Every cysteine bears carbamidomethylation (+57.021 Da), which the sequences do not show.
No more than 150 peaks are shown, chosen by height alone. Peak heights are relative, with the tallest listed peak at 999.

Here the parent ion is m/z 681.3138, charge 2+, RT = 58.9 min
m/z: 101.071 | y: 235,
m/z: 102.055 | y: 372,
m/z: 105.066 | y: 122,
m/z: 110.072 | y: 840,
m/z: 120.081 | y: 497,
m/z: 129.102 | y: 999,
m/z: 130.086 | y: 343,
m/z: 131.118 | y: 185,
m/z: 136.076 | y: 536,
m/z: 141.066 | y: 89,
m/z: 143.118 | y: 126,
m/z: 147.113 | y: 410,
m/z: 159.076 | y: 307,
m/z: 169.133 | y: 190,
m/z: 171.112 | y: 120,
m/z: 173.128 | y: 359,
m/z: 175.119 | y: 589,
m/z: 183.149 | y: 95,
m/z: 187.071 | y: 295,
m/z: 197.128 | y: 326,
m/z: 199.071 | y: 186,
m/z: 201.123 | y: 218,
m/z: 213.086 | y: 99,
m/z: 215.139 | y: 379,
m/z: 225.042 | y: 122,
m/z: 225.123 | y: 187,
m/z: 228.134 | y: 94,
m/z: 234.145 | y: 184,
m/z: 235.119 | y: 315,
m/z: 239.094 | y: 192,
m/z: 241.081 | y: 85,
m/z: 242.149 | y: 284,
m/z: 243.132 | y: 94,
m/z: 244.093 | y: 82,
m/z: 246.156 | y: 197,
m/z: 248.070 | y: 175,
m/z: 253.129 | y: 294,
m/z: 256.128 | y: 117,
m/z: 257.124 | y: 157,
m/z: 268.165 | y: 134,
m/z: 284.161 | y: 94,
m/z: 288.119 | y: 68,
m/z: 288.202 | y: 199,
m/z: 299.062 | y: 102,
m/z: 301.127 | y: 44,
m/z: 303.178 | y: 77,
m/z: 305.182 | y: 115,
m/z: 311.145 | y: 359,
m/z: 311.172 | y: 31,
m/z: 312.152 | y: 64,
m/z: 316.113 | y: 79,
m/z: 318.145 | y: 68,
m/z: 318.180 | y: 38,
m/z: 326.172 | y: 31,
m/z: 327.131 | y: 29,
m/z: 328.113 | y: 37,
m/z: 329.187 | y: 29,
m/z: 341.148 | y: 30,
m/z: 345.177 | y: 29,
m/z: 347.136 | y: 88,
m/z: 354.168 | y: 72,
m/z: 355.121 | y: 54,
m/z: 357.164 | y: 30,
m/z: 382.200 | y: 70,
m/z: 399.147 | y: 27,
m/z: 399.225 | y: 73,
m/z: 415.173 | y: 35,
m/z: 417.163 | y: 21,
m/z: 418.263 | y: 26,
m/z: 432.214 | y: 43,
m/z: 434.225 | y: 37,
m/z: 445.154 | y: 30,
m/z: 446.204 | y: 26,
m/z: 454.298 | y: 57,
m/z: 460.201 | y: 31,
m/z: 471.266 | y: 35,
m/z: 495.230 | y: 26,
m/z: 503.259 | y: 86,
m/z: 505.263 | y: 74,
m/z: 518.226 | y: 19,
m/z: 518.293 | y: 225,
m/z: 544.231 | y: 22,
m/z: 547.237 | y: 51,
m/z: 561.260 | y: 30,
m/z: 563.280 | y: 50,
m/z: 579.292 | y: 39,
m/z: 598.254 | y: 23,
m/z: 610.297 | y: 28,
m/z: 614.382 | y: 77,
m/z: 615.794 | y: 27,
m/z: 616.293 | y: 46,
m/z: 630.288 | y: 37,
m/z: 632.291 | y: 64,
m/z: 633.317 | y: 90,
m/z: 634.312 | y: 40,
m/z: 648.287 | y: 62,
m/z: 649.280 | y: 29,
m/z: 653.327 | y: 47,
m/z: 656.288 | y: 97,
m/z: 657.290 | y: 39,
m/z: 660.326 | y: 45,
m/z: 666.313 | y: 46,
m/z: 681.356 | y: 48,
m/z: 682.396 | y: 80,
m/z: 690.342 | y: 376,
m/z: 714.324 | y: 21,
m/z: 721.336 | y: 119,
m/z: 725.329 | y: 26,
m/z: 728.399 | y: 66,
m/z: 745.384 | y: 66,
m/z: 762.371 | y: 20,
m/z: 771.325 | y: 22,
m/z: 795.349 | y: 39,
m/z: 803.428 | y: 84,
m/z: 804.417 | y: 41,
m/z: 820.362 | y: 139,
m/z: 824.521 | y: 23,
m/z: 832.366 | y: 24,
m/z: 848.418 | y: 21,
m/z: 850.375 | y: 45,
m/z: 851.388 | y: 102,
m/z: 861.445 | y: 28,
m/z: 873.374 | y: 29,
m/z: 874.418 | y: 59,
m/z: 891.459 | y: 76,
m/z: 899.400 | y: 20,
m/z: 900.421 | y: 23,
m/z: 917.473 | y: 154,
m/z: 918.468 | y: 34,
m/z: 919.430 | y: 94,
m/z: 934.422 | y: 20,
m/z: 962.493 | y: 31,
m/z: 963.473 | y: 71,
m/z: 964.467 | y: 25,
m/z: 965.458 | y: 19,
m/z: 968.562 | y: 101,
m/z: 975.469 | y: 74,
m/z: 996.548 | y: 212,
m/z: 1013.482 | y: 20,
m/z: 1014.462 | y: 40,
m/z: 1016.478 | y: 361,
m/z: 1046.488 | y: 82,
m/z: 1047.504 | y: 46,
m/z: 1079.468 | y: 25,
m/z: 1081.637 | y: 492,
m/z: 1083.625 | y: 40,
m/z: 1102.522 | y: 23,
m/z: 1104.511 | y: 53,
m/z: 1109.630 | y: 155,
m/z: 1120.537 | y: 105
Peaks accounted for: 175.119 is y1+ +R; 288.202 is y2+ +I; 518.293 is y4+ +TE; 633.317 is y5+ +D; 690.342 is y6+ +G; 803.428 is y7+ +L; 917.473 is y8+ +N; 187.071 is b2+ +DA; 316.113 is b3+ +E; 445.154 is b4+ +E; 616.293 is y5-NH3+; 159.076 is a2+; 288.119 is a3+; 417.163 is a4+; 102.055 is E immonium
Peptide candidates:
#1 DAEENLGDTEIR (very strong)
Modifications: none
Elemental formula: C54H88N16O25
Precursor error: +1.8 ppm
Explained intensity: 16%
Cleavages seen: 9 of 11
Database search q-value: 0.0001
Protein: 26S proteasome non-ATPase regulatory subunit 6 (G4VGE8)
Observed mass: 1360.613 Da
Stretches of unproven order: D1-A2, T9-E10

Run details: Material from Schistosoma mansoni was analysed. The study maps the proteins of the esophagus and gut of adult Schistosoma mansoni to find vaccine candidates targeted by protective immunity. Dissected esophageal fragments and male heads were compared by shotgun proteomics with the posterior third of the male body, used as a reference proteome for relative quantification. Enzymatic digestion was performed using trypsin.